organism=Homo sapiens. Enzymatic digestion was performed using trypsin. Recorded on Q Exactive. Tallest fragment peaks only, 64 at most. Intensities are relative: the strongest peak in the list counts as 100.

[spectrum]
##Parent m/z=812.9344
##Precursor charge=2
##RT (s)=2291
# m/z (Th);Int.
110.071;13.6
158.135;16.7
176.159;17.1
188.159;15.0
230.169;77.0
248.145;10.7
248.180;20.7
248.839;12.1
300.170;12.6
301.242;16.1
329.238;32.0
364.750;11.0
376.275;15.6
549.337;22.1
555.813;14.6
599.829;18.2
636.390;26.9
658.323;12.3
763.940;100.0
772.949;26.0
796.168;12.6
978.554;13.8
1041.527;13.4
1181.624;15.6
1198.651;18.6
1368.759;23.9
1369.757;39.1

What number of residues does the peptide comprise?
9 amino acid residues.

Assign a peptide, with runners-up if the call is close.
[TMT6plex]-VHT[Phospho]GERPYK[TMT6plex] [99%]

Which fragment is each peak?
376.275 [y1], 636.390 [y3], 978.554 [y6], 329.238 [b1], 1198.651 [y8-H3PO4], 599.829 [y8-H3PO4^2+], 549.337 [b3-H3PO4], 301.242 [a1], 763.940 [precursor-H3PO4^2+], 110.071 [Imm-H], 230.169 [tag ion]

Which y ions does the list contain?
y1, y3 and y6.

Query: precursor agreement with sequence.
The m/z calculates to 812.9343, so the error is +0.2 ppm.